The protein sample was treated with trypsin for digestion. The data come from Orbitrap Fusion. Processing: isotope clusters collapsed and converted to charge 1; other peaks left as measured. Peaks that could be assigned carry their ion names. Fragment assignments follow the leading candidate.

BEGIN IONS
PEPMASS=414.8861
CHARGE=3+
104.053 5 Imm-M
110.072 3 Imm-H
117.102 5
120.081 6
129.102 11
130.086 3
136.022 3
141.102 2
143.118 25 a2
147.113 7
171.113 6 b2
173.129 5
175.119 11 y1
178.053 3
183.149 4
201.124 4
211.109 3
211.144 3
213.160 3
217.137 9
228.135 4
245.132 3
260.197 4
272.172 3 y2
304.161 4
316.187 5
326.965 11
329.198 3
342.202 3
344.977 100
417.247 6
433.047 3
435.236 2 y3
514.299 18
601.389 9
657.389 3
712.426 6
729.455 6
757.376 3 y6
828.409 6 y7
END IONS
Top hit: AVMLAANHYPR
Posterior probability: 0.99
Modified residues: none | Formula: C55H87N17O14S | Precursor error: +2.1 ppm | Explained intensity: 20% | Backbone bonds with an ion: 6 of 10 | Order not shown by the fragments: A1-V2, M3-L4, A6-H8